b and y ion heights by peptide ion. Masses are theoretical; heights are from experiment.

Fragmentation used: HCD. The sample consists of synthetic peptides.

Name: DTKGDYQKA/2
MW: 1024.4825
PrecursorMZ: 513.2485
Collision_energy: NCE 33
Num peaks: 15
217.082 180 b2
218.150 999 y2
345.177 350 b3
346.208 90 y3
402.198 200 b4
405.211 579 y7^2
455.735 779 y8^2
468.725 50 b8^2
509.272 210 y4
517.225 400 b5
624.299 100 y5
680.289 310 b6
681.320 959 y6
808.347 360 b7
809.415 390 y7

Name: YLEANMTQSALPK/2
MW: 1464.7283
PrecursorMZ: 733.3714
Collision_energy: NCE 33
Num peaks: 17
147.113 135 y1
244.166 999 y2
277.155 788 b2
357.250 211 y3
406.197 250 b3
428.287 58 y4
477.234 77 b4
515.319 173 y5
591.277 38 b5
643.377 135 y6
722.318 38 b6
744.425 480 y7
875.466 250 y8
989.508 403 y9
1060.546 423 y10
1189.588 519 y11
1302.672 38 y12

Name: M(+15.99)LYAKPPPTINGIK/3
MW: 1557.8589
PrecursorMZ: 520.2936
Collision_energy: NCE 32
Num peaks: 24
147.113 150 y1
260.197 20 y2
261.127 250 b2
317.218 40 y3
323.200 40 y6^2
360.691 80 b6^2
371.727 60 y7^2
409.217 50 b7^2
420.253 310 y8^2
424.190 200 b3
431.261 80 y4
468.779 939 y9^2
495.227 40 b4
532.827 170 y10^2
544.345 90 y5
568.345 60 y11^2
645.393 180 y6
649.877 200 y12^2
706.419 50 y13^2
720.375 30 b6
742.446 589 y7
839.499 519 y8
936.551 999 y9
1064.646 30 y10

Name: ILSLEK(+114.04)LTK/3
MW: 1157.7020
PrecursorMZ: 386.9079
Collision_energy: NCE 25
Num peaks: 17
147.113 330 y1
227.175 589 b2
248.160 559 y2
302.195 20 y4^2
314.207 100 b3
361.245 360 y3
366.716 60 y5^2
423.258 380 y6^2
427.292 20 b4
466.774 739 y7^2
523.316 500 y8^2
556.334 30 b5
603.382 440 y4
732.425 999 y5
798.472 40 b6
845.509 240 y6
932.541 240 y7

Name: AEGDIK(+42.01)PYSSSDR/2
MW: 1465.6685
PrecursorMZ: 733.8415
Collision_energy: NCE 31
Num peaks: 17
175.119 50 y1
201.087 70 b2
258.108 20 b3
373.135 110 b4
377.178 10 y3
406.183 20 y7^2
464.210 20 y4
486.219 50 b5
491.235 60 y8^2
551.242 40 y5
656.325 40 b6
714.305 40 y6
811.358 999 y7
981.464 280 y8
1094.548 60 y9
1209.575 20 y10
1266.596 70 y11

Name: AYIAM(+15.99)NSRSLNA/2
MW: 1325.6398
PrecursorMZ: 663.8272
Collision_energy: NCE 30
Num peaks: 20
204.098 250 y2
235.108 999 b2
317.182 40 y3
348.192 370 b3
419.229 80 b4
454.716 40 y8^2
462.224 40 b8^2
490.235 110 y9^2
505.740 100 b9^2
546.777 130 y10^2
560.315 90 y5
619.303 60 b11^2
647.347 120 y6
761.390 280 y7
908.425 410 y8
923.440 70 b8
979.463 919 y9
1010.472 90 b9
1092.547 200 y10
1123.556 160 b10

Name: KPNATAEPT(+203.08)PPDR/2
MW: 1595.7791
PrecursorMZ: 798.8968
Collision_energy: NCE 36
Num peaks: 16
175.119 559 y1
226.155 330 b2
340.198 40 b3
387.199 50 y3
411.235 150 b4
484.251 619 y4
512.283 170 b5
583.320 70 b6
712.362 360 b7
885.431 999 y6
1014.474 320 y7
1085.511 509 y8
1186.559 509 y9
1257.596 400 y10
1371.639 420 y11
1468.691 410 y12

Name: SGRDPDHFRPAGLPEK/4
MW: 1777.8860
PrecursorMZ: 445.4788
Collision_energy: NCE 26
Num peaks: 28
147.113 150 y1
187.108 20 y3^2
208.598 10 b4^2
276.155 10 y2
301.162 10 b3
314.638 30 b6^2
356.205 10 y7^2
373.208 90 y3
383.167 60 b7^2
384.549 190 y10^3
416.189 789 b4
422.891 20 y11^3
431.874 30 b12^3
434.256 20 y8^2
455.242 999 y12^3
469.569 150 b13^3
501.920 20 b14^3
507.790 200 y9^2
534.752 20 b9^2
544.934 60 b15^3
564.625 20 y15^3
576.320 170 y10^2
618.797 10 b11^2
628.269 120 b6
633.833 70 y11^2
647.308 170 b12^2
703.850 519 b13^2
711.404 20 y7